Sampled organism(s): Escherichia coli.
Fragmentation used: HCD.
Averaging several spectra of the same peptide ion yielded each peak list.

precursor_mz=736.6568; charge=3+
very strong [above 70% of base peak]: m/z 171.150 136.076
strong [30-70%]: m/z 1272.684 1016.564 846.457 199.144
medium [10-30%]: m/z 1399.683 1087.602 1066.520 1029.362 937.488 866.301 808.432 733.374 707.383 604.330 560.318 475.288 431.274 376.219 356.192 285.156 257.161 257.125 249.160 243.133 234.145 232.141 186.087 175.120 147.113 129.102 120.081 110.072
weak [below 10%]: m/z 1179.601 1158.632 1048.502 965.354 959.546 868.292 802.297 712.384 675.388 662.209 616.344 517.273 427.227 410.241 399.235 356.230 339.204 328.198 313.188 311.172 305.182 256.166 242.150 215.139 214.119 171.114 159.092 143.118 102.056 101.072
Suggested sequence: HMM[Oxidation]MDFGYLEETFEAGKR (0.35); HMMM[Oxidation]DFGYLEETFEAGKR (0.30); HM[Oxidation]MMDFGYLEETFEAGKR (0.30)
The site of the modification is ambiguous.
Protein: Succinate dehydrogenase cytochrome b556 subunit (sdhC, P69054) | Protein's organism: Escherichia coli
Peaks accounted for for the first candidate:
ion	m/z
Imm-E	102.056
Imm-H	110.072
Imm-F	120.081
Imm-Y	136.076
y1+	175.120
AGK internal	257.161
y4+	431.274
y5+	560.318
b5+	662.209
y6+	707.383
b7-CH4SO+	802.297
y7+	808.432
b7+	866.301
b8-CH4SO+	965.354
b8+	1029.362
y9-H2O+	1048.502
y9+	1066.520
y10+	1179.601
y12+	1399.683